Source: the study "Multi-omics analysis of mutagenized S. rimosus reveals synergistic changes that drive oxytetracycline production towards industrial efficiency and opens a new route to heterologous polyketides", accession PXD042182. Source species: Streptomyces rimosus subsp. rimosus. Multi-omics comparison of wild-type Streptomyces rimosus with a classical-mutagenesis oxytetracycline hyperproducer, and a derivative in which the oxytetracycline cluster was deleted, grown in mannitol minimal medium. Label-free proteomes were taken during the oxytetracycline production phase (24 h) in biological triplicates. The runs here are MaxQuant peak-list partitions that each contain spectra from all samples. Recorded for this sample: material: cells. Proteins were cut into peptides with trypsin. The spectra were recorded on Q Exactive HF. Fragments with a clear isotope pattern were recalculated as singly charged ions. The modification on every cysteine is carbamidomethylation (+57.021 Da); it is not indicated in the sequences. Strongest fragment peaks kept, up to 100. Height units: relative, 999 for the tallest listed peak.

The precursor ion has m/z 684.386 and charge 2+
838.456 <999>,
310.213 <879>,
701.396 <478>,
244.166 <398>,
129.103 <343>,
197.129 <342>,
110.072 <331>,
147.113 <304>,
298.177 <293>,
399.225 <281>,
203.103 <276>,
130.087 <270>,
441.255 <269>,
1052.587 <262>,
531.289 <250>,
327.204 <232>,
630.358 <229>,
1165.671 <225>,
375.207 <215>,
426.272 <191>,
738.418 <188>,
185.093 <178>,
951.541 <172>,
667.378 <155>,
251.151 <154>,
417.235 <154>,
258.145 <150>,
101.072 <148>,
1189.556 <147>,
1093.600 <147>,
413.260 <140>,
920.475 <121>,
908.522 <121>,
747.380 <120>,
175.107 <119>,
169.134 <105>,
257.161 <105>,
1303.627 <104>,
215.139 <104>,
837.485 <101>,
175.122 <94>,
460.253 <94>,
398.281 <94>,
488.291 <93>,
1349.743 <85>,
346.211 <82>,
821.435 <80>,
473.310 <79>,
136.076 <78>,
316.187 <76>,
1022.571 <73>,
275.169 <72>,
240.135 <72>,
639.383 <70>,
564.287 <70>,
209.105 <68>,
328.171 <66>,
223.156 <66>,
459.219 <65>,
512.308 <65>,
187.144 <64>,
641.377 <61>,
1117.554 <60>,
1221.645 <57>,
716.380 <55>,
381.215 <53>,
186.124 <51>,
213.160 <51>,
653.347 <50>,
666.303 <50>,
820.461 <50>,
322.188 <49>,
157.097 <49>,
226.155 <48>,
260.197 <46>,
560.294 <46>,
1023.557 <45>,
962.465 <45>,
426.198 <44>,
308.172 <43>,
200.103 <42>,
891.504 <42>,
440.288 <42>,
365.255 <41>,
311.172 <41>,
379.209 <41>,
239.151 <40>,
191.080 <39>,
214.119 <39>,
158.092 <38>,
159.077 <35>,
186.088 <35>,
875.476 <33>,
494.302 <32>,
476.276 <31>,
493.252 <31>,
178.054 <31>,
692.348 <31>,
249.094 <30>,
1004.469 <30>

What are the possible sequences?
TTLTLHAVANAQK (confident, 99%)

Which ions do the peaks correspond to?
immonium Q	101.07
immonium H	110.07
y_1-H2O	129.10
y_1-NH3	130.09
y_1	147.11
AN-CO internal	158.09
a_2	175.11
b_2-H2O	185.09
AN internal	186.09
TL-CO internal	187.14
TL-H2O internal	197.13
AQ internal	200.10
b_2	203.10
HA internal	209.11
TL internal	215.14
LH-CO internal	223.16
LH internal	251.15
y_2-H2O	257.16
y_2-NH3	258.15
y_2	275.17
b_3-H2O	298.18
HAV internal	308.17
b_3	316.19
LHA internal	322.19
y_3	346.21
HAVA internal	379.21
b_4-H2O	399.23
b_4	417.24
y_4	460.25
y_9++	476.28
b_5-H2O	512.31
y_5	531.29
y_6	630.36
a_6	639.38
b_6	667.38
y_7	701.40
b_7	738.42
y_8-NH3	821.44
b_8	837.49
y_8	838.46
b_9	908.52
y_9	951.54
b_10	1022.57
y_10	1052.59
b_11	1093.60
y_11	1165.67

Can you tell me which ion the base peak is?
The signal at m/z 838.456 corresponds to y_8, namely the last 8 residues (HAVANAQK), charge 1+.